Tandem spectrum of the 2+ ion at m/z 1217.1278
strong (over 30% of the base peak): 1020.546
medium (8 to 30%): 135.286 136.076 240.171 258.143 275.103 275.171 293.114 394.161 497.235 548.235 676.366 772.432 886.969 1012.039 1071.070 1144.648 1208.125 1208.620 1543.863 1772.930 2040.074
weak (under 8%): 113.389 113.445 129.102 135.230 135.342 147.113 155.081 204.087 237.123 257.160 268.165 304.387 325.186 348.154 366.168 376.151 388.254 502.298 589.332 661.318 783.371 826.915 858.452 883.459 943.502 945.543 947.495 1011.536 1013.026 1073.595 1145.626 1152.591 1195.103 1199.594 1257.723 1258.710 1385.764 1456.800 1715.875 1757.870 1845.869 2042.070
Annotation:
147.113: y1 +K
275.171: y2 +Q
388.254: y3 +I
502.298: y4 +N
589.332: y5 +S
676.366: y6 +S
945.543: y8 +RI
1073.595: y9 +Q
1144.648: y10 +A
1257.723: y11 +L
1385.764: y12 +Q
1456.800: y13 +A
1543.863: y14 +S
772.432: y14^2
1715.875: y16 +GD
858.452: y16^2
1772.930: y17 +G
886.969: y17^2
943.502: y18^2 +I
2040.074: y20 +PG
1020.546: y20^2
1071.070: y21^2 +T
1152.591: y22^2 +Y
293.114: b2 +(+42.01)-SY
394.161: b3 +T
548.235: b5 +PG
661.318: b6 +I
1757.870: b17
129.102: y1-H2O
257.160: y2-H2O
258.143: y2-NH3
1011.536: y20-H2O^2
1012.039: y20-NH3^2
275.103: b2-H2O
376.151: b3-H2O
366.168: a3
1208.125: parent-H2O^2
1208.620: parent-NH3^2
155.081: internal PG
268.165: internal PGI
325.186: internal PGIG
497.235: internal PGIGGD
136.076: immonium Y
Matches:
#1 (+42.01)-SYTPGIGGDSAQLAQRISSNIQK | 99%
Precursor mass error: +4.7 ppm
Explained intensity: 82%
Bonds covered: 19 of 22
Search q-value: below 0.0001
Source protein: Syntaxin-7 (Stx7, O70439)
Protein positions: 2-24
Order not shown by the fragments: P4-G5, G8-D9, R16-I17

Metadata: The sample was sourced from Mus musculus. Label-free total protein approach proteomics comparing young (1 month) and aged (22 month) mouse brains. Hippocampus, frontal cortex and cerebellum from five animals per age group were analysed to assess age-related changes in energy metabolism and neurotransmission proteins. Recorded for this sample: strain: C57BL/10J; extract: SDS lysate, MED FASP LysC and trypsin digest. The peptides result from digestion with trypsin. Measured on Q Exactive HF (HCD).